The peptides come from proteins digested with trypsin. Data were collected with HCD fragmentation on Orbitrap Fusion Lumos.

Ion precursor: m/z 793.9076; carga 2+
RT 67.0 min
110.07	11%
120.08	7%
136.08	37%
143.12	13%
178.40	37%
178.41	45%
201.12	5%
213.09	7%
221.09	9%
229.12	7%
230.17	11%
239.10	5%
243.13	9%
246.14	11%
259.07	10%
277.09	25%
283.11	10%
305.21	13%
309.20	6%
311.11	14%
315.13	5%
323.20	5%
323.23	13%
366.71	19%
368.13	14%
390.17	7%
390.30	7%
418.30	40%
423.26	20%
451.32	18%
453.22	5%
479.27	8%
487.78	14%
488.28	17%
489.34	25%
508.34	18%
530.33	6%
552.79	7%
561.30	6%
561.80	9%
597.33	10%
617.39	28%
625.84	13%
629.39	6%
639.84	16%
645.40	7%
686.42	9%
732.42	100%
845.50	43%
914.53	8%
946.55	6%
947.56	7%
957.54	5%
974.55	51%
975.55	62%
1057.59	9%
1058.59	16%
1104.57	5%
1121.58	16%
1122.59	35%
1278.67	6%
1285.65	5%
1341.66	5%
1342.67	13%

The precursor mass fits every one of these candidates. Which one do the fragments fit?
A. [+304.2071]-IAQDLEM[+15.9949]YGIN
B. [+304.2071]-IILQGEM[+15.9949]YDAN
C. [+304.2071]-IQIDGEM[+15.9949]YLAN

Result: A, [+304.2071]-IAQDLEM[+15.9949]YGIN.

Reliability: 99%
Identified fragments:
- 136.08: Y immonium
- 229.12: y2-NH3
- 246.14: y2
- 305.21: tag ion
- 315.13: internal-AQD
- 368.13: internal-M[+15.9949]YG
- 390.17: internal-LEM[+15.9949]
- 390.30: a1
- 418.30: b1
- 489.34: b2
- 617.39: b3
- 732.42: b4
- 845.50: b5
- 946.55: a6
- 947.56: a6 isotope
- 974.55: b6
- 975.55: b6 isotope
- 1057.59: b7-CH4SO
- 1121.58: b7
- 1341.66: b9